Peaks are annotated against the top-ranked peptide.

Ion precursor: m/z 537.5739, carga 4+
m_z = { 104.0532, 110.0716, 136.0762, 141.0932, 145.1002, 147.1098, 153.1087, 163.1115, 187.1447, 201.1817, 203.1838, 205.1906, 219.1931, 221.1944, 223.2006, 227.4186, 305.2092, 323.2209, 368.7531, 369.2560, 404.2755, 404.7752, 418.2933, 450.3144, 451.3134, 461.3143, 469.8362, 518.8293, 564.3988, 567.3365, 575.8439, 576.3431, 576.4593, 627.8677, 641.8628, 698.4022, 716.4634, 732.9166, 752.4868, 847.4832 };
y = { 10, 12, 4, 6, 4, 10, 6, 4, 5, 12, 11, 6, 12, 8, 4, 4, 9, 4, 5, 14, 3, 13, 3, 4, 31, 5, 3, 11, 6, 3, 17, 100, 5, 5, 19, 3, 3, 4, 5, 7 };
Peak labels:
- immonium M, 104.0532
- tag ion, 305.2092
- b1²⁺, 369.2560
- b2²⁺, 404.7752
- y1, 451.3134
- b3²⁺, 461.3143
- b4²⁺, 518.8293
- y2, 564.3988
- b5-H2O²⁺, 567.3365
- b5²⁺, 576.3431
- b6²⁺, 641.8628
- b7²⁺, 698.4022
- b8-H2O²⁺, 732.9166
First choice: [iTRAQ8plex]-K[iTRAQ8plex]ALDDMISTLK[iTRAQ8plex], confident
Elemental formula: C74[13C]21H167N22[15N]3O27S; Intensity explained: 57%; Backbone bonds with an ion: 9 of 10; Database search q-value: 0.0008; Residues whose order the peaks leave open: S8-T9

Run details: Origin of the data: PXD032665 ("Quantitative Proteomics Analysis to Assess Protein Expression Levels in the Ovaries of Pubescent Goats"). The sample was obtained from Capra hircus. Recorded for this sample: strain: Anhui white goat; material: ovary; itraq mix: prepubertal and pubertal ovaries. The digestion used trypsin. Instrument used: Q Exactive HF.